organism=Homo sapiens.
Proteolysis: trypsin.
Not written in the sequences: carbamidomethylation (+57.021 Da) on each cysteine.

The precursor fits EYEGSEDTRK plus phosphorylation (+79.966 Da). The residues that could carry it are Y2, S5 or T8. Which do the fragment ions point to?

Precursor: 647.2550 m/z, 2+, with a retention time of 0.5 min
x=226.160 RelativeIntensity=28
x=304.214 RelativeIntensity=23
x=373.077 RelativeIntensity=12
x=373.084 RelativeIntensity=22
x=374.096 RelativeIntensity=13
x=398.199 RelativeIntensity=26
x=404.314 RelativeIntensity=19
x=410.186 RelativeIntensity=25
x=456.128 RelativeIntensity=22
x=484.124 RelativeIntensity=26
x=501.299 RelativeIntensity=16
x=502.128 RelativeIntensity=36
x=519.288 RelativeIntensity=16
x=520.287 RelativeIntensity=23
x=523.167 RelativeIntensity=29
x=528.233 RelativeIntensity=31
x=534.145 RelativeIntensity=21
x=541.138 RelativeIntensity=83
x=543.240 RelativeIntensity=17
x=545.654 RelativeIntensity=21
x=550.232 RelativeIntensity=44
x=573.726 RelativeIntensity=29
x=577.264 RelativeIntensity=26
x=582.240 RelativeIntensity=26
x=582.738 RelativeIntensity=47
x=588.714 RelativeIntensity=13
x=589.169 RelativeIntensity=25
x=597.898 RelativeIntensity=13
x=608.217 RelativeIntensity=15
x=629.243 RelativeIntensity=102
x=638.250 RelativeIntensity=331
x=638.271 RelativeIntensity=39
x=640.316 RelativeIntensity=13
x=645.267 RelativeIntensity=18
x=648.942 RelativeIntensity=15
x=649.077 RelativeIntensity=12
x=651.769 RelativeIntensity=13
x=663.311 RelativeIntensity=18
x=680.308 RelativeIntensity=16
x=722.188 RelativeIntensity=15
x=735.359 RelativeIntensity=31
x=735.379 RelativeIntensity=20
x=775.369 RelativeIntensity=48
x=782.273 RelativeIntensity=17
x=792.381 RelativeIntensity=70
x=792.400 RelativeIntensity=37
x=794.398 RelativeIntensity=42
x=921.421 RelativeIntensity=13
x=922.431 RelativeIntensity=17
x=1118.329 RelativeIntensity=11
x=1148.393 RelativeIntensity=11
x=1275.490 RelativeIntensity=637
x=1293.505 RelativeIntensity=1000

Site: Y2. Peptide: EY(+79.97)EGSEDTRK. b3 at 502.128, y6 at 735.359 and y7 at 792.381 will fit Y2 but will not fit S5. b3 at 502.128, y6 at 735.359 and y7 at 792.381 will fit Y2 but will not fit T8.

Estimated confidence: 99%
Peaks accounted for: y4 at 519.29, y6 at 735.36, y7 at 792.38, y8 at 921.42, y9^2 at 582.74, b2 at 373.08, b3 at 502.13, y7-17 at 775.37, y9-18^2 at 573.73, b4-18 at 541.14, p-18^2 at 638.25